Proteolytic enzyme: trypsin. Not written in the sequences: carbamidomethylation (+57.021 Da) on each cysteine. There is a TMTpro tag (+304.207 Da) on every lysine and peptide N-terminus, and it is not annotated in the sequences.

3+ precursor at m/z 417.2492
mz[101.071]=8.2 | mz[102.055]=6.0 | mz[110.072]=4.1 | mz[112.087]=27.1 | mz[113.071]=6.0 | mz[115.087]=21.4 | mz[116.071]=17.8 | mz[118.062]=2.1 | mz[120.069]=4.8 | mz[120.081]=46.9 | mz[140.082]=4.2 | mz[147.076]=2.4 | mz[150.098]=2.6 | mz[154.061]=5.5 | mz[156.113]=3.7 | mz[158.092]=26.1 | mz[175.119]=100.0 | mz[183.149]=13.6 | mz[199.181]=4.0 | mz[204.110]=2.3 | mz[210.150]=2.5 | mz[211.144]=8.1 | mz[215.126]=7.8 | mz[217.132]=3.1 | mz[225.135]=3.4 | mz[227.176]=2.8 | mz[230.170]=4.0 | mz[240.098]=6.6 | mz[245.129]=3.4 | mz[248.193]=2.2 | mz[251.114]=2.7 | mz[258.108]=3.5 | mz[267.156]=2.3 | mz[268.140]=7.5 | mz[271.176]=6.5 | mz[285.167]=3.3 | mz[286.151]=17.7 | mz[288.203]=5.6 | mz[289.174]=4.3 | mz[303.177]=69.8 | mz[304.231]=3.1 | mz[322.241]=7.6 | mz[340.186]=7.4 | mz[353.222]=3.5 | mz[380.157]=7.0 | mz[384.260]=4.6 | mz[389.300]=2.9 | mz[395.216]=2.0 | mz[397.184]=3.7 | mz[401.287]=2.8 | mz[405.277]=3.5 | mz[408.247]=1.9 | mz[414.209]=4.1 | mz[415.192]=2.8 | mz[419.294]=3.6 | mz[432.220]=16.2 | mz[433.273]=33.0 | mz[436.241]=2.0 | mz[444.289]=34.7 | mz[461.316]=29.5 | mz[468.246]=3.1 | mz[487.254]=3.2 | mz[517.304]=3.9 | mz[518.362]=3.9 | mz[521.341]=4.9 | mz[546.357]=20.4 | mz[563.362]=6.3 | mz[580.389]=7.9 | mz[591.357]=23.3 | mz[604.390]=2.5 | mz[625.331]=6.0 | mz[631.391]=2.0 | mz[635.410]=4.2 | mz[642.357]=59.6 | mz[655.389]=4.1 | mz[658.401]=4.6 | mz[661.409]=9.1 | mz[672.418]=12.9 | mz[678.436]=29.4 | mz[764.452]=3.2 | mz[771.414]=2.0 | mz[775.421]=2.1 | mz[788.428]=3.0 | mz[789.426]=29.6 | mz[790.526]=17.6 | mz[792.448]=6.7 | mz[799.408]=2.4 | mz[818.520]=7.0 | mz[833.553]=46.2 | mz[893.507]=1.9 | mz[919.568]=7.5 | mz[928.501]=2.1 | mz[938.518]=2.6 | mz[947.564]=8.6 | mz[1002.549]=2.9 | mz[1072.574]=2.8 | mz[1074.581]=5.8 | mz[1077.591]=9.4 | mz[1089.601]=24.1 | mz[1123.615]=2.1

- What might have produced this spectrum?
  RFPLEQR (99%)

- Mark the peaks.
  imm. Q = 101.071 | imm. E = 102.055 | imm. R-NH3 = 112.087 | imm. F = 120.081 | y1-NH3 = 158.092 | y1 = 175.119 | int. PL-CO = 183.149 | int. PL = 211.144 | int. FP-CO = 217.132 | int. EQ-H2O = 240.098 | int. FP = 245.129 | int. EQ = 258.108 | y2-H2O = 285.167 | y2-NH3 = 286.151 | y2 = 303.177 | int. PLE = 340.186 | b3++ = 353.222 | y6++ = 395.216 | y3-H2O = 414.209 | y3-NH3 = 415.192 | y3 = 432.220 | b1 = 461.316 | int. PLEQ = 468.246 | int. FPLE = 487.254 | a2 = 580.389 | b2-NH3 = 591.357 | y5-NH3 = 625.331 | y5 = 642.357 | y6-H2O = 771.414 | y6 = 789.426 | a4 = 790.526 | b4 = 818.520 | a5 = 919.568 | b5 = 947.564

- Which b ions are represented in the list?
  b1, b3, b4 and b5.

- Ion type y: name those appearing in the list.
  y1, y2, y3, y5 and y6.

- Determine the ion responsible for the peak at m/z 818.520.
  The peak at m/z 818.520 belongs to b4, i.e. the first 4 residues (RFPL), charge 1+.